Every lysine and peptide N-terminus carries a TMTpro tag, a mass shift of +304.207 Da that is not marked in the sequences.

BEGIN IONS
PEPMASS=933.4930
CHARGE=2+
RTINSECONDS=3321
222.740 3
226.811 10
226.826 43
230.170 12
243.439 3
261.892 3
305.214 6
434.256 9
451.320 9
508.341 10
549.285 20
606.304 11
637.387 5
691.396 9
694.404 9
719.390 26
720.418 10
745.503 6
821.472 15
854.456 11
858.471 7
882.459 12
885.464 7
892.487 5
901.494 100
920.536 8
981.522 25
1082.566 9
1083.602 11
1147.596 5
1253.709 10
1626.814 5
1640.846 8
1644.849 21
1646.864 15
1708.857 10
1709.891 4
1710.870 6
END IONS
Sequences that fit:
  EDGIYVTM(ox)EGK (almost certain)
Mods: oxidation on M8 | Mass error: -1.2 ppm | Backbone bonds with an ion: 10 of 10 | Precursor neutral mass: 1864.971 Da
Fragment assignments: 305.214 intact tag, 434.256 b1+, 451.320 y1+, 508.341 y2+, 549.285 b2+, 606.304 b3+, 637.387 y3+, 691.396 a4+, 719.390 b4+, 720.418 y4-CH4SO+, 821.472 y5-CH4SO+, 854.456 a5+, 882.459 b5+, 885.464 y5+, 901.494 prec-CH4SO++, 920.536 y6-CH4SO+, 981.522 b6+, 1082.566 b7+, 1083.602 y7-CH4SO+, 1147.596 y7+, 1253.709 y9-CH4SO+

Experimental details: enzyme=trypsin. The experiment used Orbitrap Fusion Lumos as its mass spectrometer.